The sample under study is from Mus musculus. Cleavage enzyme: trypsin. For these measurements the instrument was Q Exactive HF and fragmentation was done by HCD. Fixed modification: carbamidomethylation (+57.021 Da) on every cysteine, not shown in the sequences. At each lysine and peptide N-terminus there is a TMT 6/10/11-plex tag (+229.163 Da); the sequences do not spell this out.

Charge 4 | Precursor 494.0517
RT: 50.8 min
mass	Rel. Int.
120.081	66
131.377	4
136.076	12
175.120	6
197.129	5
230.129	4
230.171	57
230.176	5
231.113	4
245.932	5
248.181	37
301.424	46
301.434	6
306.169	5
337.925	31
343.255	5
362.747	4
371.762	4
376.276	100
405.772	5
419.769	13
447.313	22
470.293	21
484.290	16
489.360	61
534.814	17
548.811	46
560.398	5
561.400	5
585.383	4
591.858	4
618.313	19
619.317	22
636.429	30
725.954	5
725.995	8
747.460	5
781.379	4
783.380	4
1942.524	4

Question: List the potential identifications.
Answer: KHNEEIQFLK [99%]

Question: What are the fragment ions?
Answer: 376.276 (y1+), 489.360 (y2+), 636.429 (y3+), 362.747 (b2++), 419.769 (b3++), 484.290 (b4++), 548.811 (b5++), 747.460 (y4-NH3+), 120.081 (imm(F)), 230.171 (tag ion)

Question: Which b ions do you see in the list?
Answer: b2, b3, b4 and b5.

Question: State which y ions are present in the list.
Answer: y1, y2 and y3.

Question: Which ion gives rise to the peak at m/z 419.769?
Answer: m/z 419.769 is due to b3++, that is, the first 3 residues (KHN), charge 2+.

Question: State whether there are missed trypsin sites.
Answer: Cleavage was missed after K1, for a total of 1.